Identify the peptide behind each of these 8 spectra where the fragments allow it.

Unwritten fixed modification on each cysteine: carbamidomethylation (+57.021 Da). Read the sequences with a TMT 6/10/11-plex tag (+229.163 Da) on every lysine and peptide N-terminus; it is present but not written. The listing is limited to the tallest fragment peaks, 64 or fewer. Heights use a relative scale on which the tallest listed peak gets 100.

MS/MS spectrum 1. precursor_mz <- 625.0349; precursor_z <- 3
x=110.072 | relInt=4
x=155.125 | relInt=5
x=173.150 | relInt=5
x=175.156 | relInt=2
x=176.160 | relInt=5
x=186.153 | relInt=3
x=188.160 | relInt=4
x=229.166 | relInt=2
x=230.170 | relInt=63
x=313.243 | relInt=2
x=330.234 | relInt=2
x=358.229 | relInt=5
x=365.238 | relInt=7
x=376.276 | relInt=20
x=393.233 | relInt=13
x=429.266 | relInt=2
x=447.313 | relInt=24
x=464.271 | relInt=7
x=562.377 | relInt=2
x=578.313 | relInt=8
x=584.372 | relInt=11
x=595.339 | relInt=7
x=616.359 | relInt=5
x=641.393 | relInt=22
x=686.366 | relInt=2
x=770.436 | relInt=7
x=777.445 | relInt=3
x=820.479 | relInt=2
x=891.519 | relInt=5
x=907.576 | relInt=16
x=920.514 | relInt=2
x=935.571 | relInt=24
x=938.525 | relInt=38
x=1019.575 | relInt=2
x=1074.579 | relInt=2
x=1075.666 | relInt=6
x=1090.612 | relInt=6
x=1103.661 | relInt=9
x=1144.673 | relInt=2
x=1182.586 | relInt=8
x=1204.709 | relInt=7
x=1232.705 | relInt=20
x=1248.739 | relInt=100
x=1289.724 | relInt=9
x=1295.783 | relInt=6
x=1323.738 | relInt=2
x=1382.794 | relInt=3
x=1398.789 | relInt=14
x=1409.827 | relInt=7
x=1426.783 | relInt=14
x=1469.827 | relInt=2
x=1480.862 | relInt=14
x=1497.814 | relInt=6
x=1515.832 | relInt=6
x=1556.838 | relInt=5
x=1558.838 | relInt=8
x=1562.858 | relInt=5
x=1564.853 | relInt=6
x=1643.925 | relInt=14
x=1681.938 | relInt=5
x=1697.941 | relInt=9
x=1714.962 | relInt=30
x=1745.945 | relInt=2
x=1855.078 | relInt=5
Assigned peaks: y1 at 376.276, y2 at 447.313, y3 at 584.372, y4 at 641.393, y5 at 770.436, y7 at 938.525, y8 at 1295.783, y9 at 1409.827, y10 at 1480.862, b1 at 393.233, b2 at 464.271, b3 at 578.313, b4 at 935.571, b6 at 1103.661, b7 at 1232.705, b8 at 1289.724, b9 at 1426.783, b10 at 1497.814, y7-H2O at 920.514, a1 at 365.238, a4 at 907.576, a6 at 1075.666, a7 at 1204.709, a9 at 1398.789, a10 at 1469.827, imm H at 110.072, intact tag at 230.170
Sequence: YANKPAEGHAK (secure)

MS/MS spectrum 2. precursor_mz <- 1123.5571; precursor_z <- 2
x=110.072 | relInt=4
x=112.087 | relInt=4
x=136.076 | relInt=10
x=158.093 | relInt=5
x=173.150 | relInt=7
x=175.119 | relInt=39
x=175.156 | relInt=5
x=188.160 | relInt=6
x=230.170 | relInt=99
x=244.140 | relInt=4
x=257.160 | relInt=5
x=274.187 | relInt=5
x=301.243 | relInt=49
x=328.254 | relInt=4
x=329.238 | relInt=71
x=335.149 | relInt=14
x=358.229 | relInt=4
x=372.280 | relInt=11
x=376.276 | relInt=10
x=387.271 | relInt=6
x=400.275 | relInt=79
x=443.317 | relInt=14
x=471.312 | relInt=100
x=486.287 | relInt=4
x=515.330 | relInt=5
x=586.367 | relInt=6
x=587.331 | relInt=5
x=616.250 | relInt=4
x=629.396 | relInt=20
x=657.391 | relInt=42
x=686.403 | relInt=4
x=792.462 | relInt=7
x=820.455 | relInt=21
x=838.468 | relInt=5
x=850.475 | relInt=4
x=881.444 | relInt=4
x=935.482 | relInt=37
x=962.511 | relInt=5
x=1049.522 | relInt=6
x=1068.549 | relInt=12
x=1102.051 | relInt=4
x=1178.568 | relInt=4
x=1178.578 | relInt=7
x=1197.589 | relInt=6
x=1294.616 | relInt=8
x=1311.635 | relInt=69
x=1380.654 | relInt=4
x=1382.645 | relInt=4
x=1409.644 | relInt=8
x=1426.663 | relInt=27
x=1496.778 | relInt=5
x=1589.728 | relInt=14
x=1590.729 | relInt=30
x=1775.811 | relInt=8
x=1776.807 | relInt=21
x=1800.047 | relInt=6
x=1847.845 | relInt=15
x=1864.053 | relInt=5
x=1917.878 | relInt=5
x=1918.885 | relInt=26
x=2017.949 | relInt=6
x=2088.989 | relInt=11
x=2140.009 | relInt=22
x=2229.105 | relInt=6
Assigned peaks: y1 at 175.119, y2 at 274.187, y3 at 387.271, y4 at 515.330, y5 at 586.367, y7 at 850.475, y9 at 1068.549, y10 at 1197.589, y11 at 1311.635, y12 at 1426.663, y13 at 1589.728, y14 at 1775.811, y16 at 1917.878, b1 at 329.238, b2 at 400.275, b3 at 471.312, b4 at 657.391, b5 at 820.455, b6 at 935.482, b7 at 1049.522, b8 at 1178.568, y1-NH3 at 158.093, y2-NH3 at 257.160, y11-NH3 at 1294.616, y12-NH3 at 1409.644, a1 at 301.243, a2 at 372.280, a3 at 443.317, a4 at 629.396, a5 at 792.462, imm R-NH3 at 112.087, imm Y at 136.076, intact tag at 230.170
Sequence: VAAWYDNEMSYTAQLVR (secure)

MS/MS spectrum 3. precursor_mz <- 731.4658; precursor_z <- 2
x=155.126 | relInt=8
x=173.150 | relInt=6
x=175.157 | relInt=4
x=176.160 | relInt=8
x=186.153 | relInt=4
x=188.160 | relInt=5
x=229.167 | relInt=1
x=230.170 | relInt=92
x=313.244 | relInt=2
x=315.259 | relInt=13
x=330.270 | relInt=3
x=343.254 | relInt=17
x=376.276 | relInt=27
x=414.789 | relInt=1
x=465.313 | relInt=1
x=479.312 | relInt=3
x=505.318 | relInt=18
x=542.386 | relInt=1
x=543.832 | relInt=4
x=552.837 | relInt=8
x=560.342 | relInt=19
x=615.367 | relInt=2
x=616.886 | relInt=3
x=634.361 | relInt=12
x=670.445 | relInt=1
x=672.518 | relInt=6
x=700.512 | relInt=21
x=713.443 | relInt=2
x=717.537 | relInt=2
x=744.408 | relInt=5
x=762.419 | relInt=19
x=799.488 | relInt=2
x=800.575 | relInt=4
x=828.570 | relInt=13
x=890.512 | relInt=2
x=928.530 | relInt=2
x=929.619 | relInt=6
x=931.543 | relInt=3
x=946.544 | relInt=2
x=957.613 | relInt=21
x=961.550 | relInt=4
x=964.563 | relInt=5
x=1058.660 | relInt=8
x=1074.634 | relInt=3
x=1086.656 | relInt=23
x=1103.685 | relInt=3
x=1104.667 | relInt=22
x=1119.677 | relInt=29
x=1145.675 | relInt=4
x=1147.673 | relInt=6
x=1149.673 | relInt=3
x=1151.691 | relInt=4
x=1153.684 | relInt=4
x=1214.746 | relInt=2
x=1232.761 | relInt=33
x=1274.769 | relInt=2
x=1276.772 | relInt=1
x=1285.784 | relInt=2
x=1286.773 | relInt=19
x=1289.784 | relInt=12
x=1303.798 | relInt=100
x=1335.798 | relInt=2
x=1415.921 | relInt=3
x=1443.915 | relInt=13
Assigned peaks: y1 at 376.276, y2 at 505.318, y5 at 762.419, y6 at 1119.677, y6++ at 560.342, b1 at 343.254, b2 at 700.512, b5 at 957.613, b5++ at 479.312, b6 at 1086.656, b6++ at 543.832, y5-H2O at 744.408, a1 at 315.259, a2 at 672.518, a5 at 929.619, a6 at 1058.660, internal KDAA at 615.367, intact tag at 230.170
Sequence: LKDAAEK (uncertain)

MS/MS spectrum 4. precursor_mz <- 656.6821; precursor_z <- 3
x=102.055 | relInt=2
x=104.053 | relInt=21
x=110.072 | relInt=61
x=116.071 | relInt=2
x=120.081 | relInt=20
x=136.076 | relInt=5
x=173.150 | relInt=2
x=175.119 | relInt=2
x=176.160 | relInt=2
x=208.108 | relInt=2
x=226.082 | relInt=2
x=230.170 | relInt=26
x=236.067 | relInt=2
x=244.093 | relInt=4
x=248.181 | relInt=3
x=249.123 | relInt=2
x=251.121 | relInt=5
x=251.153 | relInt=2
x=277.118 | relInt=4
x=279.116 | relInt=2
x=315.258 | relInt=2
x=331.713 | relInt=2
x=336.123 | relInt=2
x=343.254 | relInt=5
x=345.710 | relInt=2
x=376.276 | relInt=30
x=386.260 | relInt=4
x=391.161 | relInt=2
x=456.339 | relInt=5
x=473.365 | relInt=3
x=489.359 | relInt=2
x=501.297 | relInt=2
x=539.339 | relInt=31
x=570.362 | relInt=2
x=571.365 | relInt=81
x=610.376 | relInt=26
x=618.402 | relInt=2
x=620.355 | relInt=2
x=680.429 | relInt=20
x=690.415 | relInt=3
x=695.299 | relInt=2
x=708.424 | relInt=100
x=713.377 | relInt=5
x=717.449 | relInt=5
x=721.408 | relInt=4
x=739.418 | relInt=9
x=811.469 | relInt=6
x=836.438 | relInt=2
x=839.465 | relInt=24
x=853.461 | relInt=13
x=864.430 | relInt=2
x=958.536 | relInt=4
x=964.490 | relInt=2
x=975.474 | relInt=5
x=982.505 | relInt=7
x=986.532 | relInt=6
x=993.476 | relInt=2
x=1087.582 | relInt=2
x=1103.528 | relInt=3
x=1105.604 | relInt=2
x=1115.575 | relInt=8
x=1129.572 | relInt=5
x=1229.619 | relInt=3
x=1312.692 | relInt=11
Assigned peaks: y1 at 376.276, y2 at 539.339, y3 at 610.376, y4 at 739.418, y5 at 853.461, y6 at 982.505, y7 at 1129.572, b1 at 343.254, b2 at 456.339, b3 at 571.365, b4 at 708.424, b5 at 839.465, b6 at 986.532, b7 at 1115.575, b8 at 1229.619, y4-H2O at 721.408, y5-NH3 at 836.438, y6-H2O at 964.490, b4-H2O at 690.415, b4-H2O++ at 345.710, a1 at 315.258, a4 at 680.429, a5 at 811.469, a6 at 958.536, a7 at 1087.582, internal EN-H2O at 226.082, internal EN at 244.093, internal FE-CO at 249.123, internal MF-CO at 251.121, internal FE at 277.118, internal MF at 279.116, internal FEN at 391.161, imm E at 102.055, imm M at 104.053, imm H at 110.072, imm F at 120.081, imm Y at 136.076, intact tag at 230.170
Sequence: LLDHMFENEAYK (secure)

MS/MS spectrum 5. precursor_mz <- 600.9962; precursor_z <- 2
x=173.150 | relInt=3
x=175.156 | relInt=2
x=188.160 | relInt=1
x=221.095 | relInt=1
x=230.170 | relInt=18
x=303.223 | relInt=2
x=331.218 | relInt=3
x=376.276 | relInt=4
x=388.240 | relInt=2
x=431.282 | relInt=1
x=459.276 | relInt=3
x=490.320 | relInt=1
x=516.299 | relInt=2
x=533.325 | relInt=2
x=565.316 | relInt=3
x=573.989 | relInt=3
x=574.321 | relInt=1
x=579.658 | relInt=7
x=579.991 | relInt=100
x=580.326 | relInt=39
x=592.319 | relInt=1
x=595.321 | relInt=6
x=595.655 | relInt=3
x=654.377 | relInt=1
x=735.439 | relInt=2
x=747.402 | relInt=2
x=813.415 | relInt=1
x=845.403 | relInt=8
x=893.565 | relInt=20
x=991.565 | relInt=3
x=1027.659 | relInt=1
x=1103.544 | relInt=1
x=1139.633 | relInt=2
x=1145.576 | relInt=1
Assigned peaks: nothing assigned
Sequence: no reliable match

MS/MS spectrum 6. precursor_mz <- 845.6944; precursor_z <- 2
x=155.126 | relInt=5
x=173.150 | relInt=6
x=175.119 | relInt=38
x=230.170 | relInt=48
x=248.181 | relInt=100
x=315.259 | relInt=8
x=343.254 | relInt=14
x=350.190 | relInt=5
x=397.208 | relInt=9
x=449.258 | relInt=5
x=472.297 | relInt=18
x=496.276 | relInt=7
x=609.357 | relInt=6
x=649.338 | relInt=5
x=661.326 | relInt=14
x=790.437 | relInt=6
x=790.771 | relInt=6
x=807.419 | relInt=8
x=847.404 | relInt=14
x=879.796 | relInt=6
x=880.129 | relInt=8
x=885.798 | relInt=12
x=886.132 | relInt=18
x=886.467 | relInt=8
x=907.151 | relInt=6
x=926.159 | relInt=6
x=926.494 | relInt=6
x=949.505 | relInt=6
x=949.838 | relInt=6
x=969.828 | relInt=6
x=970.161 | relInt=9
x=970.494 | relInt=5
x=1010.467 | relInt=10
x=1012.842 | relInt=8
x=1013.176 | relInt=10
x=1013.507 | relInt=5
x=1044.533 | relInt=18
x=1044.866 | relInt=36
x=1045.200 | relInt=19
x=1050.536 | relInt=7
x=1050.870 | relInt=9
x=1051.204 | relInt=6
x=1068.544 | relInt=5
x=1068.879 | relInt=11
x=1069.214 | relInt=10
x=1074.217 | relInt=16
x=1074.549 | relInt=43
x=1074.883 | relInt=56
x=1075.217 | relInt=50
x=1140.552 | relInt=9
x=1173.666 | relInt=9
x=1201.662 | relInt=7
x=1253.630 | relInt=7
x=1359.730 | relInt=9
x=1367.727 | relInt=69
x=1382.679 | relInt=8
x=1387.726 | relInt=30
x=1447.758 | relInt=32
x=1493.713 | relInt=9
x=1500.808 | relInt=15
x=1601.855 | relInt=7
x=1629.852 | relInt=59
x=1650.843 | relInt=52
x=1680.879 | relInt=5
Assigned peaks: nothing assigned
Sequence: none found

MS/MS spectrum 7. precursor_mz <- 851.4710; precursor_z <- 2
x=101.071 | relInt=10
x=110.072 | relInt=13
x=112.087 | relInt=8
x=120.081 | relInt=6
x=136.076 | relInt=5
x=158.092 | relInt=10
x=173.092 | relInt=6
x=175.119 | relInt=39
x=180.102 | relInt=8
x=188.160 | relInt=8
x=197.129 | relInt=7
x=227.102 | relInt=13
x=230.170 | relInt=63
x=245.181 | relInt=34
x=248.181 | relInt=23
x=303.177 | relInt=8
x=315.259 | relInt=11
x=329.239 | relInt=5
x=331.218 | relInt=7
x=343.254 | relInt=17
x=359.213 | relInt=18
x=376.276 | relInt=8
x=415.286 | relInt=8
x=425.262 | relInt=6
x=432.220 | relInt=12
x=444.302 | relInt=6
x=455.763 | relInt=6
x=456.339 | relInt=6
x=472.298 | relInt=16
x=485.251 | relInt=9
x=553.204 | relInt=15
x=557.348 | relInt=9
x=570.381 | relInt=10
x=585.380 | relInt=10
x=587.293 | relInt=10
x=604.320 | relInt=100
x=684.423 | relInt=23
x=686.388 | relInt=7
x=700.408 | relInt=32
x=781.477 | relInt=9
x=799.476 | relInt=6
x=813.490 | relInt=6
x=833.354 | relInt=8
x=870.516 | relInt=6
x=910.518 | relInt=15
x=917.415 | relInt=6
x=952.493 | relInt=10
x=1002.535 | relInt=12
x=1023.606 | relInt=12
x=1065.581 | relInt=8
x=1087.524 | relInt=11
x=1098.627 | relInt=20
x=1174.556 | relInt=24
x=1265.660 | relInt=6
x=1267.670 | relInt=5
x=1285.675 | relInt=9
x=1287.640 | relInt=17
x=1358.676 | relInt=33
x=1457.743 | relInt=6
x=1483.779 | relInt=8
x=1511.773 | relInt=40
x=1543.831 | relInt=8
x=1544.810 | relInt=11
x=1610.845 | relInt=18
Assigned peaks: nothing assigned
Sequence: no confident match

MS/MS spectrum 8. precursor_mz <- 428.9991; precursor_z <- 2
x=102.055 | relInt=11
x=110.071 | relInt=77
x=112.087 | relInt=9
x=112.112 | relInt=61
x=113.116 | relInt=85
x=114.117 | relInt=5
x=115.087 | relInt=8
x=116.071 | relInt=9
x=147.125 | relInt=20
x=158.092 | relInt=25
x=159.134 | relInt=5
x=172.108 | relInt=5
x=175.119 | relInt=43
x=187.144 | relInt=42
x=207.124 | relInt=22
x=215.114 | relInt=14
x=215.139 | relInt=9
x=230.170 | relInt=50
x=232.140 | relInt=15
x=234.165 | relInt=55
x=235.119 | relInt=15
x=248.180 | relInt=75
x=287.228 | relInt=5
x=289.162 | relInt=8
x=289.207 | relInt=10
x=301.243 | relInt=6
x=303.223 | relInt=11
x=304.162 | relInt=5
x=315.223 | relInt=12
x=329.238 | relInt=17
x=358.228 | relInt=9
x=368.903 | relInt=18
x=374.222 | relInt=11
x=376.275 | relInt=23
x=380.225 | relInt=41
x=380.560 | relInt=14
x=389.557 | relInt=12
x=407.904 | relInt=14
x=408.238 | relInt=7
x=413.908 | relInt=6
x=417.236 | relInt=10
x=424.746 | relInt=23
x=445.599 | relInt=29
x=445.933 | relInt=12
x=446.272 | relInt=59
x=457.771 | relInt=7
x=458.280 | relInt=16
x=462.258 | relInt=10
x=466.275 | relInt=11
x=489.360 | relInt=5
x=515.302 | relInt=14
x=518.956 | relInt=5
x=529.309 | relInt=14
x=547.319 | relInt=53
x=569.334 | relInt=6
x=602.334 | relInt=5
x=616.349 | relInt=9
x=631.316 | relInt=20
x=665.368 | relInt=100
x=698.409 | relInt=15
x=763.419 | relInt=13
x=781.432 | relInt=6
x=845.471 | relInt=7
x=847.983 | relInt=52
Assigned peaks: nothing assigned
Sequence: no peptide assigned

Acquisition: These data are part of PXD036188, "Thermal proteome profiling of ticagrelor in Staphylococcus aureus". Species: Staphylococcus aureus. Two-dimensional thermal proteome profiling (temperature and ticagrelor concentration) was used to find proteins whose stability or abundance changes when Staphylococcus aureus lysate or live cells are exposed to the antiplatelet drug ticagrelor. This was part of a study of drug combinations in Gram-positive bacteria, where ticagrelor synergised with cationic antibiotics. Enzyme: trypsin. Measured on Q Exactive.